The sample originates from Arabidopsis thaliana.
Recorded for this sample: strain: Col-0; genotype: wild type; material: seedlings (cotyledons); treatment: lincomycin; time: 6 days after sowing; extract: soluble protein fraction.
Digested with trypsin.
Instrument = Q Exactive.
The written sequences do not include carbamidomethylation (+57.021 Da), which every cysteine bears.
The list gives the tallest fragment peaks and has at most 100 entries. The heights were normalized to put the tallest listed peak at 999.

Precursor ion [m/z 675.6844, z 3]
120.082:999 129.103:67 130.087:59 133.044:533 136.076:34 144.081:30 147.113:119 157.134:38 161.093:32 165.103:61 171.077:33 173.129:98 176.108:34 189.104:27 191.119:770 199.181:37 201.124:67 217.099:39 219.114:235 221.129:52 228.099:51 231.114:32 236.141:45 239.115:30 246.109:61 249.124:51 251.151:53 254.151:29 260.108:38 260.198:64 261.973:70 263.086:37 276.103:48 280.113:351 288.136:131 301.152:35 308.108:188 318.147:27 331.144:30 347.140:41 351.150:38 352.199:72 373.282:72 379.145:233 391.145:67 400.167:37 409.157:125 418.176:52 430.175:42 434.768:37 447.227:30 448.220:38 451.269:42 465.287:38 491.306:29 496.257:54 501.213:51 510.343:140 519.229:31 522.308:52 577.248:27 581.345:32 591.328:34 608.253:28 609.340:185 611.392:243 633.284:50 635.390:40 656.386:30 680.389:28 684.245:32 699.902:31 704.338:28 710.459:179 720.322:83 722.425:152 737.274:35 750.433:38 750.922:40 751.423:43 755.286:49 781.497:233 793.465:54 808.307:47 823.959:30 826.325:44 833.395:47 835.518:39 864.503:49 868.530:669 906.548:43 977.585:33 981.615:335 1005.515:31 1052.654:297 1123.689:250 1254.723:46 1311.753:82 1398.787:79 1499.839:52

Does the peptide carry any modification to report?
No, none.

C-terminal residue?
Lysine, i.e. K.

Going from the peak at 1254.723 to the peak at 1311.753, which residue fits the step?
Gap of 57.030 observed, consistent with residue mass 57.021 for glycine (G).

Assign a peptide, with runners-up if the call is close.
AFCFTSGMAALSAVTHLIK - almost certain

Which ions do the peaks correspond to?
  147.11 y1
  260.20 y2
  373.28 y3
  510.34 y4
  611.39 y5
  710.46 y6
  781.50 y7
  868.53 y8
  434.77 y8++
  981.62 y9
  491.31 y9++
  1052.65 y10
  1123.69 y11
  1254.72 y12
  1311.75 y13
  656.39 y13++
  1398.79 y14
  699.90 y14++
  1499.84 y15
  823.96 y16++
  219.11 b2
  379.15 b3
  129.10 y1-H2O
  130.09 y1-NH3
  191.12 a2
  351.15 a3
  173.13 int LS-CO
  201.12 int LS
  221.13 int FT-CO
  228.10 int TSG-H2O
  231.11 int FT-H2O
  239.12 int TH
  246.11 int TSG
  249.12 int FT
  251.15 int HL
  260.11 int GMA
  276.10 int SGM
  280.11 int FC-CO
  308.11 int FC
  331.14 int GMAA
  347.14 int SGMA
  352.20 int THL
  391.15 int CFT-H2O
  409.16 int CFT
  451.27 int VTHL
  465.29 int THLI
  120.08 imm(F)
  133.04 imm(C(cam))

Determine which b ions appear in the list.
b2 and b3.